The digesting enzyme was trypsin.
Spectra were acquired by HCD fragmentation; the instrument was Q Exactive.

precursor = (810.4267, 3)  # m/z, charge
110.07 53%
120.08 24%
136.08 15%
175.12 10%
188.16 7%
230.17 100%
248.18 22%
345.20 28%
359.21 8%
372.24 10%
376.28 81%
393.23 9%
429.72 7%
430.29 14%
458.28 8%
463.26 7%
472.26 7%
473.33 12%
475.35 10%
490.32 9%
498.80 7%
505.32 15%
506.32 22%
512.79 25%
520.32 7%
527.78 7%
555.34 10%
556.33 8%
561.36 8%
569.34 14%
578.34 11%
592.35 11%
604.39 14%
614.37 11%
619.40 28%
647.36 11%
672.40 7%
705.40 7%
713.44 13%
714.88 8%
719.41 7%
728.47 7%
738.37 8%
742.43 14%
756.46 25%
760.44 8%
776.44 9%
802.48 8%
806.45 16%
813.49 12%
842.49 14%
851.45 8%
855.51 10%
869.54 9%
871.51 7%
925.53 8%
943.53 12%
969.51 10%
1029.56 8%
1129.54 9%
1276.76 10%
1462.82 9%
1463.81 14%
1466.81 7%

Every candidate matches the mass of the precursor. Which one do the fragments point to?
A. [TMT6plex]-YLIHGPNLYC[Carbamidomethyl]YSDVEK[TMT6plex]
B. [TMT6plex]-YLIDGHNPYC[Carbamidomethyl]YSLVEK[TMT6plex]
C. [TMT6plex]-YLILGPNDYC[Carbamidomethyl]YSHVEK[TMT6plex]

A
Ion types: b and y; matched: 14 for A, 6 for B and 6 for C.

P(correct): 99%
Ion assignments:
110.07  H immonium
136.08  Y immonium
230.17  whole tag
376.28  y1
393.23  b1
505.32  y2
506.32  b2
512.79  b7²⁺
569.34  b8²⁺
604.39  y3
619.40  b3
719.41  y4
728.47  a4
756.46  b4
806.45  y5
813.49  b5
969.51  y6
1129.54  y7